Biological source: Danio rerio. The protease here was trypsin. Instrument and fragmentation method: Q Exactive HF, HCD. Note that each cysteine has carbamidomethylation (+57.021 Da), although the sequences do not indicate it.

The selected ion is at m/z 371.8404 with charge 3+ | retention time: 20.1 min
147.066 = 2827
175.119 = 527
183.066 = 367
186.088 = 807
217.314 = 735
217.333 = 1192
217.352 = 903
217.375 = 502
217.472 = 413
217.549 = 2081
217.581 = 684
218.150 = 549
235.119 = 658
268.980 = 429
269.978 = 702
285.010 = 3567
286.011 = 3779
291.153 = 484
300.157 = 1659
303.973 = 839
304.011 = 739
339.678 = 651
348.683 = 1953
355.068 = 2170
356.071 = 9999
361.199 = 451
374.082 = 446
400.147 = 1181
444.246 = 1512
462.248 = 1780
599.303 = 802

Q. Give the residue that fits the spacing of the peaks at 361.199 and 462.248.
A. Observed 101.049, residue mass 101.048, matched to threonine (T).

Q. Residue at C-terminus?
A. It is arginine (R).

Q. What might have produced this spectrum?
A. {"QSSDPHTWR": "near certain"}

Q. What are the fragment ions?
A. 175.119 [y1] | 361.199 [y2] | 462.248 [y3] | 599.303 [y4] | 300.157 [y4++] | 348.683 [y5++] | 291.153 [y4-H2O++] | 339.678 [y5-H2O++] | 400.147 [b4-H2O]